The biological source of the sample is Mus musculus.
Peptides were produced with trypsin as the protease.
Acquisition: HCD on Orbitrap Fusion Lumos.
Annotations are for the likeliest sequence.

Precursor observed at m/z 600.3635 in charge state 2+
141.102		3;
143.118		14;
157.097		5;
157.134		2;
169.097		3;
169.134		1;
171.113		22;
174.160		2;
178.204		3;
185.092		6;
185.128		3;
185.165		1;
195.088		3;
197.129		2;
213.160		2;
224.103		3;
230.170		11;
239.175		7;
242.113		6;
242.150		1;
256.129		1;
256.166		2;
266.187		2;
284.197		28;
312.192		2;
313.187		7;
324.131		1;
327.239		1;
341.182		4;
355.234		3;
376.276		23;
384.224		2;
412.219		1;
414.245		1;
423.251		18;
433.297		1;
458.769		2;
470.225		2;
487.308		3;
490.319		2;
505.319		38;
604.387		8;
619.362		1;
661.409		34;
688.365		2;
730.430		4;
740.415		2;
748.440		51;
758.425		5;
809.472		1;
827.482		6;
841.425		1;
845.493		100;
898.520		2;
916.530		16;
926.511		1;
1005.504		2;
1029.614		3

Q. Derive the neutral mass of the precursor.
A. First m/z − 1.00728, then × 2: 1198.712 Da.

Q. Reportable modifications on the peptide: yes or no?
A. Yes, list a TMT 6/10/11-plex tag on K10.

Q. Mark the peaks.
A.
m/z 376.276: y1
m/z 505.319: y2
m/z 604.387: y3
m/z 661.409: y4
m/z 748.440: y5
m/z 845.493: y6
m/z 423.251: y6^2+
m/z 916.530: y7
m/z 458.769: y7^2+
m/z 1029.614: y8
m/z 171.113: b2
m/z 284.197: b3
m/z 355.234: b4
m/z 487.308: y2-18
m/z 730.430: y5-18
m/z 827.482: y6-18
m/z 414.245: y6-18^2+
m/z 898.520: y7-18
m/z 266.187: b3-18
m/z 143.118: a2
m/z 327.239: a4
m/z 141.102: internal-AP-28
m/z 157.097: internal-GV
m/z 157.134: internal-IA-28
m/z 169.097: internal-AP
m/z 185.092: internal-PS
m/z 185.128: internal-IA
m/z 185.165: internal-VI-28
m/z 213.160: internal-VI
m/z 224.103: internal-PSG-18
m/z 242.113: internal-PSG
m/z 256.129: internal-APS
m/z 341.182: internal-PSGV
m/z 470.225: internal-PSGVE
m/z 230.170: tag ion

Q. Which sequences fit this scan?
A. AVIAPSGVEK(+229.16)
Probability correct: 99%

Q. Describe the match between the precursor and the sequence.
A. By calculation the m/z is 600.3635, which means an error of 0.0 ppm.

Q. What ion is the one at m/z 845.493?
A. The peak at m/z 845.493 is the ion y6, which here means the last 6 residues (PSGVEK), charge 1+.